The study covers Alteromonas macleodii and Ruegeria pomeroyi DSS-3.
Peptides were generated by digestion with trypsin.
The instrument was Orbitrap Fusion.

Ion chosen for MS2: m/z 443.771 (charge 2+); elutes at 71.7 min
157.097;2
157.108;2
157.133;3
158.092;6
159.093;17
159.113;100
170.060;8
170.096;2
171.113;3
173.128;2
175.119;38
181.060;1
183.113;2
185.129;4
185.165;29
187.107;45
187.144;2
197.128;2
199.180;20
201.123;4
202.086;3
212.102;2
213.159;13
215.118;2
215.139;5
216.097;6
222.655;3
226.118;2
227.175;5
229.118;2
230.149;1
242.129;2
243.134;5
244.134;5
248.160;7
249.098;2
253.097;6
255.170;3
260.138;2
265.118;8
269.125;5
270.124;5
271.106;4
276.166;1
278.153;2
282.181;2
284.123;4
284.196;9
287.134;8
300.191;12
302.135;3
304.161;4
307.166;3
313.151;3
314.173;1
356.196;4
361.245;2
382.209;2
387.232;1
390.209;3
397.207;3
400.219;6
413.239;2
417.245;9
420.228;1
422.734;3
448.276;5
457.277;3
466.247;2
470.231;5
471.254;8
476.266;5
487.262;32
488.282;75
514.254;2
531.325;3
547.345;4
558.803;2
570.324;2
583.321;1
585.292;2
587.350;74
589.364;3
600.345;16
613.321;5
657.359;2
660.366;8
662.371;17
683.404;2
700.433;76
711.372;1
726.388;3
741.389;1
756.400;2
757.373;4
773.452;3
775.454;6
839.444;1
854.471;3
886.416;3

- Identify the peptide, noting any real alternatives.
  SVIVALER [99%]

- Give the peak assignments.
  157.108 y1-H2O, 157.133 internal-AL-CO, 158.092 y1-NH3, 159.113 a2, 171.113 internal-VA, 175.119 y1, 185.129 internal-AL, 185.165 internal-VI-CO, 187.107 b2, 213.159 internal-VI, 215.139 internal-LE-CO, 243.134 internal-LE, 282.181 b3-H2O, 284.196 internal-IVA, 287.134 y2-NH3, 300.191 b3, 304.161 y2, 314.173 internal-ALE, 400.219 y3-NH3, 413.239 internal-VALE, 417.245 y3, 471.254 y4-NH3, 488.282 y4, 570.324 y5-NH3, 587.350 y5, 683.404 y6-NH3, 700.433 y6

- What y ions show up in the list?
  y1, y2, y3, y4, y5 and y6.

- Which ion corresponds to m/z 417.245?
  m/z: 417.245 | Ion: y3 | Description: the last 3 residues (LER), charge 1+

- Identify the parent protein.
  Peptidoglycan binding protein, putative (SPO1929, Q5LS41, Ruegeria pomeroyi), residues 279 to 286.

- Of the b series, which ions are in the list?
  b2 and b3.